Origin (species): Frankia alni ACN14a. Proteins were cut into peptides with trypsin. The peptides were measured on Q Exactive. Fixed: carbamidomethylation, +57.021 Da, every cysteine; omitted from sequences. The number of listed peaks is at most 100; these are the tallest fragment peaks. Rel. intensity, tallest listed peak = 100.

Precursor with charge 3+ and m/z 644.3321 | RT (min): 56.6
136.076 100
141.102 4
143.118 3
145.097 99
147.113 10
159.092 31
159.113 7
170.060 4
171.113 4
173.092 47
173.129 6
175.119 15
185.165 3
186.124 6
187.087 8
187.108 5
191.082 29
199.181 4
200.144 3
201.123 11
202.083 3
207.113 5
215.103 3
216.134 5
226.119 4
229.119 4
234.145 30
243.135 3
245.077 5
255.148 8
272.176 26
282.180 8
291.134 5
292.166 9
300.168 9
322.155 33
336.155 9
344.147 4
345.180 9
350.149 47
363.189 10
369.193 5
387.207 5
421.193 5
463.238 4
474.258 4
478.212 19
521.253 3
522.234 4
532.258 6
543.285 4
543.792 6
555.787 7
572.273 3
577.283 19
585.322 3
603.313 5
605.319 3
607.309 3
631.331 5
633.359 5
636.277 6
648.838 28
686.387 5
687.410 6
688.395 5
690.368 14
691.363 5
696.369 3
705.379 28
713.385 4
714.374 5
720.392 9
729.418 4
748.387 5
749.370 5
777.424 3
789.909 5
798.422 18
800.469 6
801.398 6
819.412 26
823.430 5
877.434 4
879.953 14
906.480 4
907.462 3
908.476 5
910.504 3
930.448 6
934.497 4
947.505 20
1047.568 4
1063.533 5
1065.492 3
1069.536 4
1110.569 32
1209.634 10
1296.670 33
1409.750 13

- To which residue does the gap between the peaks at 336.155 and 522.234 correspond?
  The observed gap, 186.079, agrees with the residue mass of tryptophan (W), 186.079.

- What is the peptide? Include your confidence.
  TAYWISVYKEIVDESK
Conf.: confident

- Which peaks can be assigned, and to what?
  147.113 = y1; 234.145 = y2; 363.189 = y3; 478.212 = y4; 577.283 = y5; 690.368 = y6; 819.412 = y7; 947.505 = y8; 474.258 = y8^2+; 1110.569 = y9; 555.787 = y9^2+; 1209.634 = y10; 605.319 = y10^2+; 1296.670 = y11; 648.838 = y11^2+; 1409.750 = y12; 705.379 = y12^2+; 798.422 = y13^2+; 879.953 = y14^2+; 173.092 = b2; 336.155 = b3; 522.234 = b4; 216.134 = y2-H2O; 345.180 = y3-H2O; 801.398 = y7-H2O; 696.369 = y12-H2O^2+; 789.909 = y13-NH3^2+; 145.097 = a2; 159.113 = internal SV-CO; 173.129 = internal IS-CO; 187.108 = internal SV; 201.123 = internal IS; 215.103 = internal VD; 243.135 = internal EI; 245.077 = internal DE; 292.166 = internal YK; 322.155 = internal YW-CO; 344.147 = internal VDE; 350.149 = internal YW; 463.238 = internal YWI; 136.076 = imm Y; 159.092 = imm W

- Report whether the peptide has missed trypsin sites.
  1 found, after K9.

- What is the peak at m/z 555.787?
  The signal at m/z 555.787 is annotated y9^2+: the last 9 residues (YKEIVDESK), charge 2+.

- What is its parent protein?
  DUF1330 domain-containing protein (FRAAL1385, Q0RQX9), residues 2 to 17.